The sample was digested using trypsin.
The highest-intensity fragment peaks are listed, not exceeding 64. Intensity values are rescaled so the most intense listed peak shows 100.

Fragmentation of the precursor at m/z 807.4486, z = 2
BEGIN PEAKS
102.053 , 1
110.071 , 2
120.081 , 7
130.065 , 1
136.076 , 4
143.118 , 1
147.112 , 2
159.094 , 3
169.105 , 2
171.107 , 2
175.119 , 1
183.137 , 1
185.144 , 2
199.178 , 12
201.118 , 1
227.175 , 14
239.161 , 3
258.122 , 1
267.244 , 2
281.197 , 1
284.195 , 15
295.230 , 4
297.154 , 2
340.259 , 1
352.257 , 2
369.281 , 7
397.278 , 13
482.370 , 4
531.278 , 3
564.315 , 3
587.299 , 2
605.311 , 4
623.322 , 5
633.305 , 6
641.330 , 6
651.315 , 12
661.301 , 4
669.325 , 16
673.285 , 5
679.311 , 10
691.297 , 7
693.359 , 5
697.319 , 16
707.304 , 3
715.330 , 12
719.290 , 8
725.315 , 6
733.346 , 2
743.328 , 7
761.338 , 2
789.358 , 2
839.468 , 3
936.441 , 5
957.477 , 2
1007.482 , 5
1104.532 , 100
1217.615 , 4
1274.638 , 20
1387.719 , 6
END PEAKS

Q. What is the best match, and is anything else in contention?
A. LLIGLPAQDELRFE 0.99

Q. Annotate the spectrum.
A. 120.081 is immonium F; 199.178 is a2+; 227.175 is b2+; 284.195 is int. LIG; 297.154 is int. PAQ; 340.259 is b3+; 397.278 is b4+; 564.315 is y4+; 693.359 is y5+; 936.441 is y7+; 1007.482 is y8+; 1104.532 is y9+; 1217.615 is y10+; 1274.638 is y11+; 1387.719 is y12+